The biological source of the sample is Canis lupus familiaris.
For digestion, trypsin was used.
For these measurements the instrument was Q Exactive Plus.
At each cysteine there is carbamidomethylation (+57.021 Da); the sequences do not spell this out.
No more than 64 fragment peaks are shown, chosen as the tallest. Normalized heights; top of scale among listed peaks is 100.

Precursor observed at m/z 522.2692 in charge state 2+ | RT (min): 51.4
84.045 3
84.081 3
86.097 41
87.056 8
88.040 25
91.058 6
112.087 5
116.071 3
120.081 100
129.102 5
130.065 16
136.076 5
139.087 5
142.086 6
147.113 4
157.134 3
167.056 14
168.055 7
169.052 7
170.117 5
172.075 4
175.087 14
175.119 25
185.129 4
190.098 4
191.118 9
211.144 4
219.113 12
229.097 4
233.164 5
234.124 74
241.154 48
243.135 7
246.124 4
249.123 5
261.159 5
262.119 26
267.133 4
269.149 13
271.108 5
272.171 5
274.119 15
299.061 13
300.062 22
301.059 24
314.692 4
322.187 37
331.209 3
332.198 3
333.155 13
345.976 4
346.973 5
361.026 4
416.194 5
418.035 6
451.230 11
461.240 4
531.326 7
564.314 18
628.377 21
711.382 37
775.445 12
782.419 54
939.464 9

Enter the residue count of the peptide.
8 amino acid residues.

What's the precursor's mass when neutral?
In daltons, 1042.524, from (m/z − 1.00728) × 2.

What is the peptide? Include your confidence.
NFAFLEFR (firm)

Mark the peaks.
84.045	immonium E-H2O
86.097	immonium L/I
87.056	a1
112.087	immonium R-NH3
120.081	immonium F
175.119	y1
191.118	internal-FA-CO
219.113	internal-FA
233.164	internal-FL-CO
234.124	a2
243.135	internal-LE
261.159	internal-FL
262.119	b2
322.187	y2
332.198	internal-AFL
333.155	b3
451.230	y3
461.240	internal-AFLE
564.314	y4
711.382	y5
782.419	y6